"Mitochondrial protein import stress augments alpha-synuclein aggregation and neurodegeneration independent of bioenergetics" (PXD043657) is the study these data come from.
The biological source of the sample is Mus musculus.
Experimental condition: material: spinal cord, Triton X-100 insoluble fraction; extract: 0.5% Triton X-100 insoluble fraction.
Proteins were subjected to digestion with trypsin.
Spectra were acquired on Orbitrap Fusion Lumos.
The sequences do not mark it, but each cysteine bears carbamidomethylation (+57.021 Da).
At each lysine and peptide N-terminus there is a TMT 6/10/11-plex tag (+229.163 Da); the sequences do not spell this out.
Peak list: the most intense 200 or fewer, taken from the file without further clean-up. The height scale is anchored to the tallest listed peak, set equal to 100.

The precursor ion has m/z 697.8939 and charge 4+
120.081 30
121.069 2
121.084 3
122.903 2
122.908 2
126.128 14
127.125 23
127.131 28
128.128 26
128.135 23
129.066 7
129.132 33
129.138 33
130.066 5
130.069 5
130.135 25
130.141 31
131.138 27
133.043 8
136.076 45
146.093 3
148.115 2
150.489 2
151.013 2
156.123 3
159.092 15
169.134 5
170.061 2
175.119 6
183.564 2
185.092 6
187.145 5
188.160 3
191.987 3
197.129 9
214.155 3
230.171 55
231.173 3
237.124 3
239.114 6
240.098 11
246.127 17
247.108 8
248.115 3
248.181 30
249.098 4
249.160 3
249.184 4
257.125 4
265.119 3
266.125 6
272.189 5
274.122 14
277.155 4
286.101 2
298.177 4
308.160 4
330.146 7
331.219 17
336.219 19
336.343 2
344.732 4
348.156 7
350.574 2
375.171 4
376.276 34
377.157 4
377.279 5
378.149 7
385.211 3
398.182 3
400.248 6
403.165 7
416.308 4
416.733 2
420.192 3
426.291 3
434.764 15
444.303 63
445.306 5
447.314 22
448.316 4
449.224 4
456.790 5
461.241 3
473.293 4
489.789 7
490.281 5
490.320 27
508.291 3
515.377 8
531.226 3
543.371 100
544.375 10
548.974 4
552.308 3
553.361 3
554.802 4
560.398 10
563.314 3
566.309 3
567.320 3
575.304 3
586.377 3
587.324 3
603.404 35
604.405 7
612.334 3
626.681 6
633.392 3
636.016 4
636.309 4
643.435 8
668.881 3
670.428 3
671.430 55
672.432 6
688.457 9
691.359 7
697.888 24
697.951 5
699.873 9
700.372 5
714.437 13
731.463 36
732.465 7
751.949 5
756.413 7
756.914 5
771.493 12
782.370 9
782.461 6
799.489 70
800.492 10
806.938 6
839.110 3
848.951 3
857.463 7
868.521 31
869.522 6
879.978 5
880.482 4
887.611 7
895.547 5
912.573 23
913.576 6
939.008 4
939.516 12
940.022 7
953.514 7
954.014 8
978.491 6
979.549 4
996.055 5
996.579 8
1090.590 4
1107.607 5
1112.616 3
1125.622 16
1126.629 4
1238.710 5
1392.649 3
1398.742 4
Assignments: 126.128 reporter; 127.125 reporter; 127.131 reporter; 128.128 reporter; 128.135 reporter; 129.132 reporter; 129.138 reporter; 130.135 reporter; 130.141 reporter; 131.138 reporter; 133.043 immonium C(cam); 136.076 immonium Y; 230.171 cleaved tag; 231.173 cleaved tag iso1; 237.124 internal-YT-CO; 246.127 internal-LC-CO; 247.108 internal-YT-H2O; 249.160 internal-LY-CO; 257.125 internal-QQ; 265.119 internal-YT; 266.125 internal-QH; 274.122 internal-LC; 277.155 internal-LY; 331.219 b1; 375.171 internal-TLC; 376.276 y1; 377.279 y1 iso1; 403.165 internal-CIE; 416.308 a2; 426.291 b2-H2O; 434.764 y5++; 444.303 b2; 445.306 b2 iso1; 473.293 y2-NH3; 490.281 y6-NH3++; 490.320 y2; 515.377 a3; 531.226 internal-CIEQ; 543.371 b3; 544.375 b3 iso1; 554.802 y7-NH3++; 563.314 y7++; 586.377 y3-NH3; 603.404 y3; 604.405 y3 iso1; 643.435 a4; 671.430 b4; 672.432 b4 iso1; 691.359 y9-NH3++; 697.888 precursor++++; 699.873 y9++; 700.372 y9++ iso1; 714.437 y4-NH3; 731.463 y4; 732.465 y4 iso1; 756.413 y10++; 756.914 y10++ iso1; 771.493 a5; 782.461 b5-NH3; 799.489 b5; 800.492 b5 iso1; 806.938 y11++; 848.951 y12-NH3++; 857.463 y12++; 868.521 y5; 869.522 y5 iso1; 895.547 b6-NH3; 912.573 b6; 913.576 b6 iso1; 979.549 y6-NH3; 996.579 y6; 1107.607 y7-H2O; 1125.622 y7; 1126.629 y7 iso1; 1238.710 y8; 1398.742 y9
Sequence: TLVQQLYTTLCIEQHQLNK - high
Elemental formula: C118[13C]8H208N30[15N]2O36S
Intensity explained: 72%
Measured neutral mass: 2787.546 Da